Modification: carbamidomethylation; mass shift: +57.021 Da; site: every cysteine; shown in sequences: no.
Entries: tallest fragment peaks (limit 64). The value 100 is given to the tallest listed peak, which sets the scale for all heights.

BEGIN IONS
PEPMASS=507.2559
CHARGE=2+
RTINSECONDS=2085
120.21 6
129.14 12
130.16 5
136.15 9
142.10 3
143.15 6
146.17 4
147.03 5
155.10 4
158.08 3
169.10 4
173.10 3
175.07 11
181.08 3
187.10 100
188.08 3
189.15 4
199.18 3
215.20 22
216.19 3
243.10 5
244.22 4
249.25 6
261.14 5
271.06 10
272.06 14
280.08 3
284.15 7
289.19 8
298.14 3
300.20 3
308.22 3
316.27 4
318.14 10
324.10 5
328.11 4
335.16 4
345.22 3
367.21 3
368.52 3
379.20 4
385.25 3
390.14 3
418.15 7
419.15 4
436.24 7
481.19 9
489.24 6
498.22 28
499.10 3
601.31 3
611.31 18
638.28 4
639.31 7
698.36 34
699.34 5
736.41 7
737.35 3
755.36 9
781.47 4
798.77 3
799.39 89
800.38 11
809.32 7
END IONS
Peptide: TLTSIYCR, probability 0.99
PTMs: only the fixed ones
Molecular formula: C43H72N12O14S
Calculated mass: 1012.5012 Da
Error: -3.9 ppm
Explained intensity: 57%
Bond coverage: 5 of 7
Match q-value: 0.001
Protein: Protein PML (PML, P29590)
Residues: 198-205
Precursor neutral mass: 1012.497 Da
Cleavage: one end was not made by the enzyme
Residues the ladder does not order: T1-L2, I5-Y6
Peak labels: {"136.15": "immonium Y", "158.08": "y1-NH3", "175.07": "y1", "187.10": "a2", "215.20": "b2", "298.14": "b3-H2O", "316.27": "b3", "318.14": "y2-NH3", "335.16": "y2", "385.25": "b4-H2O", "481.19": "y3-NH3", "611.31": "y4", "698.36": "y5", "699.34": "y5 isotope", "781.47": "y6-H2O", "799.39": "y6", "800.38": "y6 isotope"}

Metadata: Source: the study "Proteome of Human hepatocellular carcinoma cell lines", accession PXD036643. Organism of origin: Homo sapiens. The sample: run type: fraction series; strain: HCCLM3; material: cultured cells; health: hepatocellular carcinoma; medium: DMEM with 10% fetal bovine serum; extract: whole-cell lysate tryptic peptides, high-pH reversed-phase fractionated; fraction: 4. Proteins were subjected to digestion with trypsin. The measurements used Q Exactive HF as the mass spectrometer and HCD for fragmentation. Fragment masses are of low resolution, good to about 0.5 m/z.